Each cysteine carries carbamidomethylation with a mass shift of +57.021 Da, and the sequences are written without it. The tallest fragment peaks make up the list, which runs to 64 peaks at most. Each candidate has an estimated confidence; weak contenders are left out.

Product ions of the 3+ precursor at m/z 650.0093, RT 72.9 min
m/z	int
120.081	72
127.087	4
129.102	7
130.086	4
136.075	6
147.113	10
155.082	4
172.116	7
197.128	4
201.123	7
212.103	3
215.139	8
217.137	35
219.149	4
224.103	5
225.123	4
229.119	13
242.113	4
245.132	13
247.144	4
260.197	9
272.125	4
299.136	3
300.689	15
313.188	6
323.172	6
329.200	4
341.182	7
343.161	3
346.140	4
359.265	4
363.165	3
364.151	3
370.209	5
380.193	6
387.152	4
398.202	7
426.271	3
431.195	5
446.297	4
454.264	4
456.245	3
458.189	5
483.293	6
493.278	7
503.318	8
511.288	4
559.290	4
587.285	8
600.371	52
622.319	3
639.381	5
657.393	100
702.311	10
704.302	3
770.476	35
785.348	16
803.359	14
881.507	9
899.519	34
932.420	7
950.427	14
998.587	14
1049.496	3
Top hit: MLADGVDTFVELGPGSVLK (confidence 0.99)
PTMs: none; Formula: C87H142N20O28S; Calculated mass: 1947.0023 Da; Precursor mass error: +1.9 ppm; Explained intensity: 87%; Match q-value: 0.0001; Protein: Malonyl CoA-acyl carrier protein transacylase (fabD, A0A857DMF9); Location: 264-282; Species: Dehalobacter restrictus; Precursor neutral mass: 1947.006 Da
Peaks accounted for: y7 657.393, imm. F 120.081, y6 600.371, a2 217.137, y8 770.476, y9 899.519, b8-H2O 785.348, y6 2+ 300.689, b8 803.359, b9 950.427, y10 998.587, b2 245.132, int. VE 229.119, y1 147.113, b7 702.311, y9-H2O 881.507, y2 260.197, b6 587.285, y5 503.318, y4-NH3 2+ 215.139, int. VE-CO 201.123, b9-H2O 932.420, int. PGSV 341.182, y1-H2O 129.102, y7-H2O 639.381, int. PGS-H2O 224.103, b4 431.195, y1-NH3 130.086, int. DGV 272.125, y3 359.265, a6 559.290, y4 446.297, int. DGVD 387.152, int. GP 155.082, int. PGSVL 454.264, int. PGS 242.113, int. GP-CO 127.087, int. DTF-H2O 346.140, y7 2+ 329.200, int. FV-CO 219.149, int. FV 247.144, int. GPG 212.103, int. GPGS 299.136, int. DTF 364.151, b10 1049.496, int. ADGV 343.161

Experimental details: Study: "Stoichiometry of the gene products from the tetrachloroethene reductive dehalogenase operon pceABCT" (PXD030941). Organism: Dehalobacter restrictus. Proteolytic enzyme: trypsin. Precursors were fragmented using HCD; instrument: Orbitrap Exploris 480.